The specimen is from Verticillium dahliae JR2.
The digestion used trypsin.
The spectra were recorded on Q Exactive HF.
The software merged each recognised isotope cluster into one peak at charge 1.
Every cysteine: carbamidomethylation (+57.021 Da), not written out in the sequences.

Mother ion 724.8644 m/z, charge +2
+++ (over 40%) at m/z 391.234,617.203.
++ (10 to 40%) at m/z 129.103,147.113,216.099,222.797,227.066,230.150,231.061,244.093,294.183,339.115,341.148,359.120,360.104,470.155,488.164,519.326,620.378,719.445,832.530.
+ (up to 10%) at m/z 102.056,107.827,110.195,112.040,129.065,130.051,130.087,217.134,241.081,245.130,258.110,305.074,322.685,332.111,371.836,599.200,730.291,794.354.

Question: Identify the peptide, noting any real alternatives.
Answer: (+42.01)-SDDQELVTKPFK
Certainty: confident
Other possibilities: none found

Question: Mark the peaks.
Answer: 102.056 [a1], 129.103 [y1-H2O], 130.051 [b1], 130.087 [y1-NH3], 147.113 [y1], 216.099 [internal DQ-CO], 217.134 [internal PF-CO], 227.066 [b2-H2O], 230.150 [internal TK], 231.061 [internal DD], 244.093 [internal DQ], 245.130 [internal PF], 258.110 [internal QE], 294.183 [y2], 332.111 [a3], 359.120 [internal DDQ], 360.104 [b3], 391.234 [y3], 470.155 [b4-H2O], 488.164 [b4], 519.326 [y4], 599.200 [b5-H2O], 617.203 [b5], 620.378 [y5], 719.445 [y6], 730.291 [b6], 832.530 [y7]

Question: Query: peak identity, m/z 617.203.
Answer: The annotation at m/z 617.203 is b5, which stands for the first 5 residues (SDDQE), charge 1+.

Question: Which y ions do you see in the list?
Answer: y1, y2, y3, y4, y5, y6 and y7.